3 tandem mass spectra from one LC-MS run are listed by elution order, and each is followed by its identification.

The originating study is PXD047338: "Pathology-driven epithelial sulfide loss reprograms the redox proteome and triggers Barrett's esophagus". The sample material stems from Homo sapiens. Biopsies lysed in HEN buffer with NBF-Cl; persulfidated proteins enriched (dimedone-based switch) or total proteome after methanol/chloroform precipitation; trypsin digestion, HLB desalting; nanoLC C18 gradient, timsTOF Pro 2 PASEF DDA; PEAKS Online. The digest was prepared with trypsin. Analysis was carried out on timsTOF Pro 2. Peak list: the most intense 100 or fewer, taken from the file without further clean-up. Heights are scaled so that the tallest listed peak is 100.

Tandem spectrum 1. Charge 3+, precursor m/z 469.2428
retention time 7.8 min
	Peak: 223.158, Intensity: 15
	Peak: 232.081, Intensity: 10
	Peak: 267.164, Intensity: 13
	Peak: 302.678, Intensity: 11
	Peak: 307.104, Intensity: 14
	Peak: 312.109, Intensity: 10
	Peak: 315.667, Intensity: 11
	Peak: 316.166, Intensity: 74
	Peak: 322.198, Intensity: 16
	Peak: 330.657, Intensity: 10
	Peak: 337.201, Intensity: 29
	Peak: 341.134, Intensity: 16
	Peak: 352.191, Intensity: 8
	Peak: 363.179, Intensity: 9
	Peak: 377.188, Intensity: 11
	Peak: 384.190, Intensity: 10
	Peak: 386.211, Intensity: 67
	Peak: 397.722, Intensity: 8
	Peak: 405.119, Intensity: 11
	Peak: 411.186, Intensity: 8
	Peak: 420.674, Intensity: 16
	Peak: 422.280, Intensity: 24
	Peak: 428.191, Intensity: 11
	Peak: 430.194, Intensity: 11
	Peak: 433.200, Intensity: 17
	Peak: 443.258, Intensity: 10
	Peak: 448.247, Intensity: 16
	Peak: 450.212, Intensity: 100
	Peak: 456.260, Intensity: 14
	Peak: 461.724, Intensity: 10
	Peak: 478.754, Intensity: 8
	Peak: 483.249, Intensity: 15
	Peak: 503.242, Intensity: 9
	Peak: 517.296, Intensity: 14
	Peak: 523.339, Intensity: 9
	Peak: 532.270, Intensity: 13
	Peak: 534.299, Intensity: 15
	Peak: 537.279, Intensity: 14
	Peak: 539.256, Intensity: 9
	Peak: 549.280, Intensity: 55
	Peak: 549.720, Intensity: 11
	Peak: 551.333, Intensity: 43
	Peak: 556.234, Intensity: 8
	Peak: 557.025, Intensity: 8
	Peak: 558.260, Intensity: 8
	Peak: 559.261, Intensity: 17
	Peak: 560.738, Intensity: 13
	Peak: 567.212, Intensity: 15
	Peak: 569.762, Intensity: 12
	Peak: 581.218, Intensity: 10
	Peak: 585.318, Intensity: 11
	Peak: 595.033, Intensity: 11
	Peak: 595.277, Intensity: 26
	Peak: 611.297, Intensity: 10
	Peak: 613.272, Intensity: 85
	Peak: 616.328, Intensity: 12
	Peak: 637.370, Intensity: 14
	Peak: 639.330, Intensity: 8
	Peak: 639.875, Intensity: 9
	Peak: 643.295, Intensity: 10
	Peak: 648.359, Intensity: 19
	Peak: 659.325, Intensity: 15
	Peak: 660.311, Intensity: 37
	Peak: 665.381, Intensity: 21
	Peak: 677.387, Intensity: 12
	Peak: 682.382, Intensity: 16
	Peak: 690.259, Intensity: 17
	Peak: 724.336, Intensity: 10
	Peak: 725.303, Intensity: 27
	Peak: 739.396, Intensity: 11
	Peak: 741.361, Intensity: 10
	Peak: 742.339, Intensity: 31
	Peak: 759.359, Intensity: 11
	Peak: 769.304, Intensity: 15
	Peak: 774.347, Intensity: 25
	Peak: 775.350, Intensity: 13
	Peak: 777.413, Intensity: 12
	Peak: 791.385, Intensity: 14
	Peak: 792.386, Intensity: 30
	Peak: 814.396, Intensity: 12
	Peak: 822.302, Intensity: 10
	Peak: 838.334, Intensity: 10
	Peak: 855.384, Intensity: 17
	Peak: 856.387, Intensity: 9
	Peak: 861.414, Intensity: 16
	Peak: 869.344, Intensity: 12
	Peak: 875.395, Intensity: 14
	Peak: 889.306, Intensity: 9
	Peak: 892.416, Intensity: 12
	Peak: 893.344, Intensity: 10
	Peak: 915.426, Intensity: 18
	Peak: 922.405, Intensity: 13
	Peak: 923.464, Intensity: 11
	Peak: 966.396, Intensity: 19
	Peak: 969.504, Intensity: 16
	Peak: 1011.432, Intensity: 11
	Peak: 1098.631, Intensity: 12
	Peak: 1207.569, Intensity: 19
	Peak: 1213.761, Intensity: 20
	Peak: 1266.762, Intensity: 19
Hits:
  KAHLTNQYM[+15.9949]QR (90%)
Mods: oxidation on M9; Calculated monoisotopic mass: 1404.6932 Da; Mass error: +9.5 ppm; Share of listed intensity explained: 27%; Backbone bonds with an ion: 5 of 10; Source protein: Polyadenylate-binding protein 4 (PABPC4, Q13310); Stretches of unproven order: K1-H3, L4-T5, M9-R11
Identified fragments: y(3) at 450.212, y(4) at 613.272, y(4)-CH4SO at 549.280, b(5) at 551.333, b(3) at 337.201, y(9)-NH3²⁺ at 595.277, b(6) at 665.381, b(6)-NH3 at 648.359, y(6) at 855.384, b(5)-NH3 at 534.299, y(6)-CH4SO at 791.385, b(5)-H2O²⁺ at 267.164, y(6)²⁺ at 428.191, a(5) at 523.339, y(6)+i at 856.387, b(8)²⁺ at 478.754

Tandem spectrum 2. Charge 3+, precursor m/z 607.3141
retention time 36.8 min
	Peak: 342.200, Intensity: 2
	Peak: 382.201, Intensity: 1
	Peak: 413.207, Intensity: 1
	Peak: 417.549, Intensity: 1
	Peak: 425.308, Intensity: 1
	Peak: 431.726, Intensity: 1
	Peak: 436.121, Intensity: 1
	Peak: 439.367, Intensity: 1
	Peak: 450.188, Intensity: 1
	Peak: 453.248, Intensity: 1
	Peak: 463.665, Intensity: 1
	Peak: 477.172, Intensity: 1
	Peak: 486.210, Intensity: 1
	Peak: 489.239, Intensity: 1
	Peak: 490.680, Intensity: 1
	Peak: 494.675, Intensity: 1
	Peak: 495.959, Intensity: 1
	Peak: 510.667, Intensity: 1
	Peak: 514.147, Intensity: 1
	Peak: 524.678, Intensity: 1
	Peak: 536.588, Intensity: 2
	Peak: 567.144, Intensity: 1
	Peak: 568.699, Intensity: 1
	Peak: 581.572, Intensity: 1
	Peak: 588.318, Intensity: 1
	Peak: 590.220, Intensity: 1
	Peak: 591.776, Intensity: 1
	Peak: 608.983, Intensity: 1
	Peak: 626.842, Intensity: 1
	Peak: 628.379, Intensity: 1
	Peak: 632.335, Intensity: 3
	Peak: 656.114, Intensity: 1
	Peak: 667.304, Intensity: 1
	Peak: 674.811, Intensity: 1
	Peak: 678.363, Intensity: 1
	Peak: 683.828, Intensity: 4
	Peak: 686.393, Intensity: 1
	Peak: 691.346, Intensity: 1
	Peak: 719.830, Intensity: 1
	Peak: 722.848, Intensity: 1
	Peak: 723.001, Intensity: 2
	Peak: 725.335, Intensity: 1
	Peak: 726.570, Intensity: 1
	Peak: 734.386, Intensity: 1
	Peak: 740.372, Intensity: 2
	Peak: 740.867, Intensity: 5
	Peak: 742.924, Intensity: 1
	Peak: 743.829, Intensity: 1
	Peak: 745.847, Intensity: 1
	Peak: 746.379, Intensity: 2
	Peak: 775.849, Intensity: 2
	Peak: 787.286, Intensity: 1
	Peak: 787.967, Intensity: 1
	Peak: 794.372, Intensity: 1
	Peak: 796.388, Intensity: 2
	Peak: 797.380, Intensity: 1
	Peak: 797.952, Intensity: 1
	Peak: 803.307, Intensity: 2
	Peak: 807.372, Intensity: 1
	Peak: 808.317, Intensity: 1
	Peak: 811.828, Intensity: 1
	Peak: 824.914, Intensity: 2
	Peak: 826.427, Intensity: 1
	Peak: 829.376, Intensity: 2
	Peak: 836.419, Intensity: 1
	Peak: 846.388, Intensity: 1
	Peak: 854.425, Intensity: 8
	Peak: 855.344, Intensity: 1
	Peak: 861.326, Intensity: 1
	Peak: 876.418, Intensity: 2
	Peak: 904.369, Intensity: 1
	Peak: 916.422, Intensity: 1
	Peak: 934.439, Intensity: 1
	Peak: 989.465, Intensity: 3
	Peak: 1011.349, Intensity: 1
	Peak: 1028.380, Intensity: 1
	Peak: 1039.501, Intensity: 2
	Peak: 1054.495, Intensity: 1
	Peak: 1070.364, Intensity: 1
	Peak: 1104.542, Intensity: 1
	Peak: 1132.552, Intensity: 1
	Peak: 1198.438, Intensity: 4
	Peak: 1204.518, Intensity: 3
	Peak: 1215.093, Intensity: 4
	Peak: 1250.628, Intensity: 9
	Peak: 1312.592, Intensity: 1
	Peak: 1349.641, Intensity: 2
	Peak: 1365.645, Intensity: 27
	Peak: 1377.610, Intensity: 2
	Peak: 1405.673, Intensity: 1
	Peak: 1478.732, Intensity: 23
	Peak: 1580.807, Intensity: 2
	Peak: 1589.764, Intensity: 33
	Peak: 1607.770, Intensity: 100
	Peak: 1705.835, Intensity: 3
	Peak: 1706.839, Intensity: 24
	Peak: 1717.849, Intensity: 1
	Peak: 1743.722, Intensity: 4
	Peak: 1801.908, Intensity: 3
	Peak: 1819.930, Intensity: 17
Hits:
  LVEIDNGKQREFESR (90%)
Mods: none; Calculated monoisotopic mass: 1818.9224 Da; Mass error: -1.1 ppm; Share of listed intensity explained: 64%; Backbone bonds with an ion: 6 of 14; Source protein: Prelamin-A/C (LMNA, P02545); Stretches of unproven order: N6-R10, E11-R15
Identified fragments: y(13) at 1607.770, y(13)-H2O at 1589.764, y(11) at 1365.645, y(14) at 1706.839, y(12) at 1478.732, precursor at 1819.930, y(10) at 1250.628, b(3) at 342.200, y(11)-NH3²⁺ at 674.811, y(5) at 667.304, y(7)-NH3 at 934.439

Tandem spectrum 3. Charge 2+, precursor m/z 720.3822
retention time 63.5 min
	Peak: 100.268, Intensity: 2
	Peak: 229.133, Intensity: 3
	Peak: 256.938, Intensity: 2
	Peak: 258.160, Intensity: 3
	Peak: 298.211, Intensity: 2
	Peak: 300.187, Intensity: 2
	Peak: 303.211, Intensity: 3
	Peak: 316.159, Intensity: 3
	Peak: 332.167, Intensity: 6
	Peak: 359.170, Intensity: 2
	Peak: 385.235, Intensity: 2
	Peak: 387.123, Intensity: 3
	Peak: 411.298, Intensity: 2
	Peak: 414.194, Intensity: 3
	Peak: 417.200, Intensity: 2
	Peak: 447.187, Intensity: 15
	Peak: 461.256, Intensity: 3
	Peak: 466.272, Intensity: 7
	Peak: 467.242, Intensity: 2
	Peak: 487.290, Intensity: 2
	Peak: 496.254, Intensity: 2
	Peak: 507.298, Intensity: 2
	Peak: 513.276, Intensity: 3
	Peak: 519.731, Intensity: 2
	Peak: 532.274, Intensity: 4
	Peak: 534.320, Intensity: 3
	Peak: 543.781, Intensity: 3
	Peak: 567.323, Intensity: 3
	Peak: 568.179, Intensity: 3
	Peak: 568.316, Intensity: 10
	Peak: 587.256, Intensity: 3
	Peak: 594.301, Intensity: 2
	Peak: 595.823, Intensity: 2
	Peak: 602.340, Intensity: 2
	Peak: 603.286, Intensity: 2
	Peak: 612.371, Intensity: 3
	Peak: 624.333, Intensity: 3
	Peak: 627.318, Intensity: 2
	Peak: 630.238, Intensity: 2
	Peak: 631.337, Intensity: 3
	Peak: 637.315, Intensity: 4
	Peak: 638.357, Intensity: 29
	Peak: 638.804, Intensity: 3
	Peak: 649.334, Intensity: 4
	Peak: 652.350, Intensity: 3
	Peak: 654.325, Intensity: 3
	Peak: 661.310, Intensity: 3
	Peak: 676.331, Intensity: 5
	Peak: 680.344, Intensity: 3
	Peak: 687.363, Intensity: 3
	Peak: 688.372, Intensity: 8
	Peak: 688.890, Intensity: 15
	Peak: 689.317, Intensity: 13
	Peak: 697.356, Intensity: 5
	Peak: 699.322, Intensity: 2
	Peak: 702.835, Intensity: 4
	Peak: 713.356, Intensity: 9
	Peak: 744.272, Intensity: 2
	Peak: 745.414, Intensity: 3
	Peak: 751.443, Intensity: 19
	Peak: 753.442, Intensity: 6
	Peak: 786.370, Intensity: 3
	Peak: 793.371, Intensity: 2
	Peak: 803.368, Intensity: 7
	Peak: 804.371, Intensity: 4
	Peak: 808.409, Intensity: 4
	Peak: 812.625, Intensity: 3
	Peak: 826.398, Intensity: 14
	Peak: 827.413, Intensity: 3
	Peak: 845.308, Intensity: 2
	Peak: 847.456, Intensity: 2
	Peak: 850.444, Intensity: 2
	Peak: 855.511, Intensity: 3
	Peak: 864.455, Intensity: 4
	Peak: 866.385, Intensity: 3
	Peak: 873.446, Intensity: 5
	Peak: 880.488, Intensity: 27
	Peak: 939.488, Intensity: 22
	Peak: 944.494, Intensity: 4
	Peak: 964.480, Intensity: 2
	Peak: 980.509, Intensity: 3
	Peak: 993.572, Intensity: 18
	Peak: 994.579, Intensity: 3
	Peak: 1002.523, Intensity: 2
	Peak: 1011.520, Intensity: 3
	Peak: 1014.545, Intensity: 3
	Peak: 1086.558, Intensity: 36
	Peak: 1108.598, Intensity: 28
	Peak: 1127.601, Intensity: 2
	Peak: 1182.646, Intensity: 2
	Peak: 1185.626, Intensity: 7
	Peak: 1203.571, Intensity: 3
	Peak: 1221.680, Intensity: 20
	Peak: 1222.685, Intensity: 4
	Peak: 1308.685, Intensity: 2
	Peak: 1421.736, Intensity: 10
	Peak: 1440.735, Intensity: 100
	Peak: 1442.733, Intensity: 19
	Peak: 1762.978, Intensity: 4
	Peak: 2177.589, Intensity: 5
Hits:
  M[+15.9949]ALDIEIATYRK (99%)
Mods: oxidation on M1; Calculated monoisotopic mass: 1438.7490 Da; Mass error: +0.6 ppm; Share of listed intensity explained: 31%; Backbone bonds with an ion: 9 of 11; Stretches of unproven order: M1-A2, R11-K12
Identified fragments: y(5) at 638.357, y(9) at 1108.598, y(7) at 880.488, y(10) at 1221.680, y(6) at 751.443, y(8) at 993.572, b(4) at 447.187, b(6) at 689.317, y(3) at 466.272, b(3) at 332.167, b(8) at 873.446, y(10)+i at 1222.685, y(8)+i at 994.579, y(4) at 567.323, y(2) at 303.211, b(11)-NH3²⁺ at 638.804, y(10)-H2O²⁺ at 602.340